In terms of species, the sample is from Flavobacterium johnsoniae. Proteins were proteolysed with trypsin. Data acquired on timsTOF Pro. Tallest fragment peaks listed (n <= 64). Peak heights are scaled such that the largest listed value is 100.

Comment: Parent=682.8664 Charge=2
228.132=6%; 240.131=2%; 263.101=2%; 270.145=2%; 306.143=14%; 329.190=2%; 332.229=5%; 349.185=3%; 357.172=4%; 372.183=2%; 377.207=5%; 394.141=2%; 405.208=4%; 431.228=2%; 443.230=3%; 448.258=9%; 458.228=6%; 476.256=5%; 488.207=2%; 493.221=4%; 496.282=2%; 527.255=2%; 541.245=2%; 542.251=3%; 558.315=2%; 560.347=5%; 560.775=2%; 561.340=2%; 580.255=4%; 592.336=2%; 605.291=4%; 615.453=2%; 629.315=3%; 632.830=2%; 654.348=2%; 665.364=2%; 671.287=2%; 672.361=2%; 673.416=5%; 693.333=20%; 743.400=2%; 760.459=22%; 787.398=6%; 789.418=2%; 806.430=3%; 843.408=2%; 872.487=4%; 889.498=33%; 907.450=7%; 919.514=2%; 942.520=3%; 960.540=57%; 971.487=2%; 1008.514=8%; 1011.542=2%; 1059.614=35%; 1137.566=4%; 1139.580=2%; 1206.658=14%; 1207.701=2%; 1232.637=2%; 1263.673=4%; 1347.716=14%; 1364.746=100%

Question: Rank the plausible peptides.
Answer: TGFVAESLLDGKK
Certainty: probable, 90%

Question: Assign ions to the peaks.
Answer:
m/z 332.229: y3
m/z 560.347: y5
m/z 673.416: y6
m/z 760.459: y7
m/z 889.498: y8
m/z 960.540: y9
m/z 1059.614: y10
m/z 1206.658: y11
m/z 1263.673: y12
m/z 306.143: b3
m/z 405.208: b4
m/z 476.256: b5
m/z 605.291: b6
m/z 872.487: y8-17
m/z 942.520: y9-18
m/z 787.398: b8-18
m/z 448.258: a5
m/z 1364.746: prec

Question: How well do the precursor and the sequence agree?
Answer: Error in ppm: -12.1 (calculated m/z 682.8746).

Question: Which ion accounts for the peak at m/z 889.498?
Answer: The peak at m/z 889.498 comes from y8, that is, the last 8 residues (ESLLDGKK), charge 1+.

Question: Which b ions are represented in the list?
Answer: b3, b4, b5 and b6.

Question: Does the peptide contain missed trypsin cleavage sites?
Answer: Count: 1. Location: after K12.